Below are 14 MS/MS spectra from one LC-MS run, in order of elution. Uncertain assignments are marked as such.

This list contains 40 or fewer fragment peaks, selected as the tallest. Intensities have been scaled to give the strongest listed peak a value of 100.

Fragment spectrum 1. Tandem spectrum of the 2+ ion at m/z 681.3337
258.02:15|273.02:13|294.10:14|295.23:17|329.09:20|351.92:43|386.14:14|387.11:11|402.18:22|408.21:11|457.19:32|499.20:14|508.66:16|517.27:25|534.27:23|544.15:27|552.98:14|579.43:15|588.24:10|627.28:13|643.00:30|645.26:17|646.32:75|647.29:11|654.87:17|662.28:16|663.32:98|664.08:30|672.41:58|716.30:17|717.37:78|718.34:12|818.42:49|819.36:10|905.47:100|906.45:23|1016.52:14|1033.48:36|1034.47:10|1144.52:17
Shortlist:
  ADAAQSTAN[+0.9840]EALAK, probability 0.95
Elemental formula: C55H92N16O24; Calculated monoisotopic mass: 1360.6470 Da; Backbone bonds with an ion: 9 of 13
Identified fragments: 905.47 is y9; 717.37 is y7; 646.32 is y6; 672.41 is prec-H2O²⁺; 818.42 is y8; 1033.48 is y10; 457.19 is b5; 544.15 is b6; 517.27 is y10²⁺; 906.45 is y9 13C; 402.18 is y4; 329.09 is b4; 645.26 is b7; 1144.52 is b12; 716.30 is b8; 579.43 is y12-H2O²⁺; 258.02 is b3; 552.98 is y11²⁺; 1016.52 is y10-NH3; 627.28 is b7-H2O; 718.34 is y7 13C; 647.29 is y6 13C; 1034.47 is y10 13C; 819.36 is y8 13C; 588.24 is y12²⁺

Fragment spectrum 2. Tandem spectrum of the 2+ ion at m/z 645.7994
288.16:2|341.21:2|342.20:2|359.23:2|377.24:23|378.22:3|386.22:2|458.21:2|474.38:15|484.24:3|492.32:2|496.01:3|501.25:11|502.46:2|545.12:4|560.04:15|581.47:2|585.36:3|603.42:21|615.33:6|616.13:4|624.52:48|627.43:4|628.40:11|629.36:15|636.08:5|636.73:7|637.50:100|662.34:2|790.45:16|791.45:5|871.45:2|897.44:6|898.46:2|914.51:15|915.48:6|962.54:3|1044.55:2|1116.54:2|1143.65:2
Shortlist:
  [+43.0058]-ERGDGAAVDAMR, probability 0.85
Elemental formula: C49H83N19O20S; Calculated monoisotopic mass: 1289.5782 Da; Backbone bonds with an ion: 8 of 11
Identified fragments: 377.24 is y3; 790.45 is y8; 474.38 is y4-H2O; 629.36 is b6; 914.51 is b9; 560.04 is y11²⁺; 501.25 is b4; 915.48 is b9 13C; 897.44 is b9-NH3; 791.45 is y8 13C; 378.22 is y3 13C; 484.24 is b4-NH3; 962.54 is y10; 662.34 is y6; 1116.54 is b11; 359.23 is y3-H2O; 386.22 is b3; 898.46 is b9-NH3 13C; 288.16 is y2-H2O; 492.32 is y4

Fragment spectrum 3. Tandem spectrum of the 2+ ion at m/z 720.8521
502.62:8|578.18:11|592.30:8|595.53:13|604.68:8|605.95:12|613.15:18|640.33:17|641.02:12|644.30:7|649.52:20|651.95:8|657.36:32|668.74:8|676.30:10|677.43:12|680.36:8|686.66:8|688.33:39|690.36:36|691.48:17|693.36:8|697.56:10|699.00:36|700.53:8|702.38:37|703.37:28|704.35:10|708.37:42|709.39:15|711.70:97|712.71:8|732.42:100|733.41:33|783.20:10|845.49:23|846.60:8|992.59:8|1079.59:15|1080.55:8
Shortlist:
  AASMSM[+15.9949]IPTSTGAAK isolated at M+1, probability 0.90
Elemental formula: C58H102N16O22S2; Calculated monoisotopic mass: 1438.6796 Da; Backbone bonds with an ion: 6 of 14
Identified fragments: 732.42 is y8; 711.70 is prec-H2O²⁺; 708.37 is b7; 690.36 is b7-H2O; 733.41 is y8 13C; 845.49 is y9; 649.52 is y13²⁺; 691.48 is b7-H2O 13C; 1079.59 is y11; 709.39 is b7 13C; 605.95 is y12²⁺; 1080.55 is y11 13C; 992.59 is y10; 846.60 is y9 13C; 680.36 is a7

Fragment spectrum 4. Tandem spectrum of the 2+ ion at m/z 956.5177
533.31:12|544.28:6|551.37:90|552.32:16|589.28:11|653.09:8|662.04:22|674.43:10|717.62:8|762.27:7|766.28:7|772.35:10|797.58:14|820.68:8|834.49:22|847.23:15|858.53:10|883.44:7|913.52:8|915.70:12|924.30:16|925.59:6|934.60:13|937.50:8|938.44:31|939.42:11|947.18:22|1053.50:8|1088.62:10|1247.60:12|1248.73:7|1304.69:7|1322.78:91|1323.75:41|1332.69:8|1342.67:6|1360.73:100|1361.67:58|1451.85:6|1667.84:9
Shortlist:
  AFVAAEPHTEGHIPPLPK isolated at M+1, probability 0.99
Elemental formula: C89H135N23O24; Calculated monoisotopic mass: 1910.0050 Da; Backbone bonds with an ion: 10 of 17
Identified fragments: 1360.73 is b13; 1322.78 is y12; 551.37 is y5; 1361.67 is b13 13C; 1323.75 is y12 13C; 834.49 is b16²⁺; 662.04 is y12²⁺; 947.18 is prec-H2O²⁺; 552.32 is y5 13C; 847.23 is y16²⁺; 797.58 is y15²⁺; 1247.60 is b12; 533.31 is y5-H2O; 589.28 is b6; 858.53 is y8; 1088.62 is y10; 1667.84 is b16; 1053.50 is b10; 1332.69 is a13; 717.62 is y13-H2O²⁺; 653.09 is y12-H2O²⁺; 883.44 is b17²⁺; 1248.73 is b12 13C; 1304.69 is y12-H2O; 1342.67 is b13-H2O; 1451.85 is y13

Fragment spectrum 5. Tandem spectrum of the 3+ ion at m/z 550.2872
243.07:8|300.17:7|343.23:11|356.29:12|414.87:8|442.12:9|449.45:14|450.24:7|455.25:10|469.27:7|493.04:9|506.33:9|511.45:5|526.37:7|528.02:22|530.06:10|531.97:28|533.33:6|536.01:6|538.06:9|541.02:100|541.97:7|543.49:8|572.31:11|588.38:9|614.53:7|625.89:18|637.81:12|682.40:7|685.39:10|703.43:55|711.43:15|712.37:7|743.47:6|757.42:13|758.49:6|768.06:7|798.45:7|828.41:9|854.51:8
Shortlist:
  IEMVIDHVPAGDPVR isolated at M+1, probability 0.90
Elemental formula: C72H118N20O22S; Calculated monoisotopic mass: 1646.8450 Da; Backbone bonds with an ion: 8 of 14
Identified fragments: 703.43 is y13²⁺; 531.97 is y10²⁺; 711.43 is y7; 356.29 is y7²⁺ or b3-H2O; 637.81 is y12²⁺; 455.25 is b4-H2O; 588.38 is y11²⁺; 543.49 is y5; 243.07 is b2; 614.53 is y6; 526.37 is y5-NH3; 768.06 is y14²⁺; 712.37 is y7 13C

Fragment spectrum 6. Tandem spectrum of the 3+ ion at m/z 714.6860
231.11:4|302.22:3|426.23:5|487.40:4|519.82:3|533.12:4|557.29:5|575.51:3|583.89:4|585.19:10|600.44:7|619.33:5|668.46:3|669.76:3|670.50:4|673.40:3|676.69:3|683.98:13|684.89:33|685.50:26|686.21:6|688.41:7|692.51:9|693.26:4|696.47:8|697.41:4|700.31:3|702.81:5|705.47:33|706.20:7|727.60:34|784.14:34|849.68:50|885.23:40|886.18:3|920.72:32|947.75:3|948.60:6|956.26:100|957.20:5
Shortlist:
  TEAAAMISEAQAYRDSAVTR isolated at M+1, probability 0.99
Elemental formula: C88H145N27O33S; Calculated monoisotopic mass: 2140.0219 Da; Backbone bonds with an ion: 10 of 19
Identified fragments: 956.26 is y18²⁺; 849.68 is y15²⁺; 885.23 is y16²⁺; 727.60 is y13²⁺; 784.14 is y14²⁺; 920.72 is y17²⁺; 683.98 is y12²⁺; 688.41 is b7; 557.29 is b6-H2O; 426.23 is b5-H2O; 619.33 is y11²⁺; 583.89 is y10²⁺; 231.11 is b2; 302.22 is b3; 519.82 is y9²⁺

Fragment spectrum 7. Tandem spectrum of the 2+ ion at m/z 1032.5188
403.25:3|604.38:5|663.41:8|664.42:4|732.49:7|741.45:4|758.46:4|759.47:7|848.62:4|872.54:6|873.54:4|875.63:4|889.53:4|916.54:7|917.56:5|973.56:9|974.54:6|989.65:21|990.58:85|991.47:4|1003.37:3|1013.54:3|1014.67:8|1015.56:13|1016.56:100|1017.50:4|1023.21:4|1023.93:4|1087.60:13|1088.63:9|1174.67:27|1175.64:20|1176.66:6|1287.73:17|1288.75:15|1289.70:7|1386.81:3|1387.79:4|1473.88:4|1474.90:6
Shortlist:
  LSNAGFSVISGGGPGVMEAANK isolated at M+1, probability 0.90
Elemental formula: C88H143N25O30S; Calculated monoisotopic mass: 2062.0153 Da; Backbone bonds with an ion: 9 of 21
Identified fragments: 1016.56 is b11-NH3; 1174.67 is y13; 1175.64 is y13 13C; 1287.73 is y14; 1288.75 is y14 13C; 1015.56 is b11-H2O; 1087.60 is y12; 1088.63 is y12 13C; 973.56 is y10; 663.41 is y6; 759.47 is b8-NH3; 916.54 is y9; 872.54 is b9-NH3; 974.54 is y10 13C; 917.56 is y9 13C; 1023.21 is prec-H2O²⁺; 1017.50 is b11-NH3 13C; 1473.88 is y16; 758.46 is b8-H2O; 873.54 is b9-NH3 13C; 889.53 is b9; 664.42 is y6 13C; 1013.54 is y11-NH3; 403.25 is y4; 1386.81 is y15

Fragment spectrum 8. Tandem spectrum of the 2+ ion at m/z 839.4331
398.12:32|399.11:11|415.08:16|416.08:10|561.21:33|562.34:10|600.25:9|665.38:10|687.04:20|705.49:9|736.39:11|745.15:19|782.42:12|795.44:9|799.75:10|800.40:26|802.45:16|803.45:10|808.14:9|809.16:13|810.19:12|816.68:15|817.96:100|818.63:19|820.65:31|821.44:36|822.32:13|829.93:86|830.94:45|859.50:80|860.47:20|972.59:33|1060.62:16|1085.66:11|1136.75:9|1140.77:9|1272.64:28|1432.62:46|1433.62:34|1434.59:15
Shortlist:
  TSGSSGDLLGGTENLLR isolated at M+1, probability 0.90
Elemental formula: C68H117N21O28; Calculated monoisotopic mass: 1675.8377 Da; Backbone bonds with an ion: 4 of 16
Identified fragments: 829.93 is prec-H2O²⁺; 859.50 is y8; 972.59 is y9; 800.40 is b9-H2O; 860.47 is y8 13C; 745.15 is y15²⁺ or y6; 818.63 is b9; 802.45 is y7; 1085.66 is y10; 803.45 is y7 13C; 705.49 is b8

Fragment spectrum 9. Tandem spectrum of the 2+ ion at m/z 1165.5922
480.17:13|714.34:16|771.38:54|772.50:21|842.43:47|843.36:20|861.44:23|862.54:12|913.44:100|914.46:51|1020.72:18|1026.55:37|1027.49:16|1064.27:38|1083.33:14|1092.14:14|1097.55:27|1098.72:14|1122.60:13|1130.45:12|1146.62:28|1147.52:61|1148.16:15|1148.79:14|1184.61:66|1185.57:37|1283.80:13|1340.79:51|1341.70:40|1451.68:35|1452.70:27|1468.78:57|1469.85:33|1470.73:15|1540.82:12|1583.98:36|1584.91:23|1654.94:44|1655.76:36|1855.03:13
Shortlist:
  AMSGQSLADQGVSAIAAGPHFSVK isolated at M+1, probability 0.99
Elemental formula: C100H161N29O33S; Calculated monoisotopic mass: 2328.1532 Da; Backbone bonds with an ion: 17 of 23
Identified fragments: 913.44 is y9; 1184.61 is y12; 1468.78 is y15; 771.38 is y7; 914.46 is y9 13C; 1340.79 is y14; 842.43 is y8; 1654.94 is y17; 1341.70 is y14 13C; 1064.27 is y22²⁺; 1185.57 is y12 13C; 1026.55 is y10; 1583.98 is y16; 1655.76 is y17 13C; 1469.85 is y15 13C; 1097.55 is y11; 861.44 is b9; 1584.91 is y16 13C; 772.50 is y7 13C; 1020.72 is y21²⁺; 1027.49 is y10 13C; 714.34 is y6; 1098.72 is y11 13C; 1092.14 is b23²⁺; 480.17 is y4; 1283.80 is y13; 1855.03 is y19; 1540.82 is b17-H2O; 862.54 is b9 13C

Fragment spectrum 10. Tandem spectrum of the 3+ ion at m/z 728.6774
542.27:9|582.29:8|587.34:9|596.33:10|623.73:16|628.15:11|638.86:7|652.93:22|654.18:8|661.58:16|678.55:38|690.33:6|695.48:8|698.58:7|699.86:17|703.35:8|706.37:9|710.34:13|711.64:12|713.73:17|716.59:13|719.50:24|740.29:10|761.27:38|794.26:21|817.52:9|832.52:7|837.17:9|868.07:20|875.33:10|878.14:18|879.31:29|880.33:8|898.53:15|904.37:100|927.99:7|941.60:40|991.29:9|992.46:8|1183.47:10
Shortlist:
  DSVFAFHHSYLPDYVEEK isolated at M+1, probability 0.80
Identified fragments: 941.60 is y15²⁺; 879.31 is y7; 652.93 is b11²⁺; 868.07 is y14²⁺; 628.15 is y15³⁺; 596.33 is b10²⁺; 991.29 is y16²⁺; 587.34 is b10-H2O²⁺; 880.33 is y7 13C; 832.52 is y13²⁺

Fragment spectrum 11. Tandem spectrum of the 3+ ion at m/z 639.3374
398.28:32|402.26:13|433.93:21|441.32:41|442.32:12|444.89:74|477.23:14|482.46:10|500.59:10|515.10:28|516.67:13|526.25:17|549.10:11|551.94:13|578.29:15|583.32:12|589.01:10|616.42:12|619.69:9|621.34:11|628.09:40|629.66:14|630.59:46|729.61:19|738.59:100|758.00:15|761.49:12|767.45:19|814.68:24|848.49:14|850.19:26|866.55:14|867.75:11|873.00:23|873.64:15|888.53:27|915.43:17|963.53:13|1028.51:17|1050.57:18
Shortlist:
  [+43.0058]-KVGIPDNVSDSMDLLAAK, probability 0.80
Identified fragments: 738.59 is y14²⁺; 630.59 is y6; 441.32 is b4; 850.19 is b16²⁺; 814.68 is b15²⁺ or y16-H2O²⁺; 873.00 is y17²⁺; 433.93 is b8²⁺; 767.45 is b7; 1050.57 is y10; 758.00 is b14²⁺; 578.29 is b11²⁺; 866.55 is b8; 848.49 is y8; 477.23 is b9²⁺; 402.26 is y4; 963.53 is y9; 442.32 is b4 13C; 761.49 is y7; 482.46 is y9²⁺

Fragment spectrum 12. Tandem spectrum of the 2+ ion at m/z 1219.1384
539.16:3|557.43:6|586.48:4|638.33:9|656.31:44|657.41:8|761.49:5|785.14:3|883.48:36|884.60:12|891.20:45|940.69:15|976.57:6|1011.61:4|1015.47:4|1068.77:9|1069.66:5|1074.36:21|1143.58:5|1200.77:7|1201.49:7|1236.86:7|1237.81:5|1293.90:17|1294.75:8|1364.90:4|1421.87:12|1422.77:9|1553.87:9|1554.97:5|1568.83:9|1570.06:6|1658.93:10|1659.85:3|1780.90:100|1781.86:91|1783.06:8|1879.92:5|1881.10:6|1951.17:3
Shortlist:
  SSDPVAVPDFGAGPAGQPSIAQIVR isolated at M+1, probability 0.99
Elemental formula: C107H170N30O35; Calculated monoisotopic mass: 2435.2445 Da; Backbone bonds with an ion: 13 of 24
Identified fragments: 1780.90 is y18; 1781.86 is y18 13C; 891.20 is y18²⁺; 656.31 is b7; 883.48 is y8; 1074.36 is y22²⁺; 1293.90 is y13; 940.69 is y19²⁺; 884.60 is y8 13C; 1421.87 is y15; 1068.77 is y10; 638.33 is b7-H2O or y13-H2O²⁺; 1422.77 is y15 13C; 1553.87 is b17; 1568.83 is y16; 657.41 is b7 13C; 1294.75 is y13 13C; 1236.86 is y12; 1200.77 is b13; 557.43 is b6; 1554.97 is b17 13C; 1143.58 is b12; 1237.81 is y12 13C; 1069.66 is y10 13C; 1015.47 is b10; 586.48 is y5; 1011.61 is y9; 1364.90 is y14; 1951.17 is y20; 785.14 is y16²⁺

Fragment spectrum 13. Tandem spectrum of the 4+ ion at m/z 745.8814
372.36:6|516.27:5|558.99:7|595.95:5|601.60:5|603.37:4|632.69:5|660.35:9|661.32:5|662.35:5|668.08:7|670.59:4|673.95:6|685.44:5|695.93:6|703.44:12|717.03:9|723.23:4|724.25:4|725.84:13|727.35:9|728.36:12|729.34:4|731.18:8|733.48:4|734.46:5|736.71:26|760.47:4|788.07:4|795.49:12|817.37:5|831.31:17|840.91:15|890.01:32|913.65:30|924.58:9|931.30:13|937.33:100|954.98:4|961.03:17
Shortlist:
  VAAAFAREDSDGEALAAALQEWQYLRK isolated at M+1, probability 0.80
  VAAAFAREDSDGEALAAALQEWQ[+0.9840]YLRK, probability 0.10
  VAAAFAREDSDGEALAAALQ[+0.9840]EWQYLRK, probability 0.10
Identified fragments (best match): 937.33 is y25³⁺; 890.01 is y23³⁺; 913.65 is y24³⁺; 831.31 is y14²⁺; 961.03 is y26³⁺; 840.91 is y22³⁺; 931.30 is b9 or y25-H2O³⁺; 795.49 is y13²⁺; 703.44 is y11²⁺; 660.35 is b13²⁺; 695.93 is b14²⁺; 595.95 is b12²⁺; 788.07 is b16²⁺

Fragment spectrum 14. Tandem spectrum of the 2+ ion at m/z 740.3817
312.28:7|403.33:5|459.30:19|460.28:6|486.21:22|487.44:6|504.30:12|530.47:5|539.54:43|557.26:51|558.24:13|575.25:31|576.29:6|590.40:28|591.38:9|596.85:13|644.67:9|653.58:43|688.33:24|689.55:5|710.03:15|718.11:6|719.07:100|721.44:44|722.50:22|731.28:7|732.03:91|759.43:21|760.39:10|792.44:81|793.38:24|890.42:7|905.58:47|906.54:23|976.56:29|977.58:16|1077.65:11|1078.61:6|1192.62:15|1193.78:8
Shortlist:
  [+43.0058]-MIDTALAMMGVKR, probability 0.90
Elemental formula: C61H110N18O18S3; Calculated monoisotopic mass: 1478.7408 Da; Backbone bonds with an ion: 8 of 12
Identified fragments: 792.44 is y7; 557.26 is b5-H2O; 905.58 is y8; 721.44 is y6; 539.54 is y10²⁺; 653.58 is y12²⁺ or b12²⁺; 575.25 is b5; 976.56 is y9; 590.40 is y5; 793.38 is y7 13C; 688.33 is b6; 906.54 is y8 13C; 486.21 is b4-H2O; 722.50 is y6 13C; 759.43 is b7; 459.30 is y4; 977.58 is y9 13C; 1192.62 is y11; 558.24 is b5-H2O 13C; 596.85 is y11²⁺; 504.30 is b4; 1077.65 is y10; 760.39 is b7 13C; 591.38 is y5 13C; 1193.78 is y11 13C; 890.42 is b8; 576.29 is b5 13C; 460.28 is y4 13C; 530.47 is y10-H2O²⁺; 403.33 is b3

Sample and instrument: Organism: Acidithiobacillus caldus. Reference proteome of the acidophilic sulfur-oxidising bacterium Acidithiobacillus caldus grown axenically in continuous culture, part of a biomining project studying planktonic and biofilm cells of single and mixed acidophile cultures on chalcopyrite. Acetone-precipitated proteins dissolved in urea/thiourea, reduced with DTT, alkylated with iodoacetamide, digested with LysC then trypsin, desalted on STAGE tips; nano-LC with a 180 min gradient, Orbitrap MS/MS, positive mode, data-dependent acquisition. The sample: strain: DSM 8584; genome: GCF_000175575.2; setting: axenic continuous culture, 38 °C; medium: Mackintosh basal salt medium with 5 mM potassium tetrathionate, pH 2.0. Peptides were generated by digestion with trypsin. Spectra were acquired by CID fragmentation; the instrument was LTQ Orbitrap Elite. Fragments were measured at unit resolution, so match them within 0.5 m/z.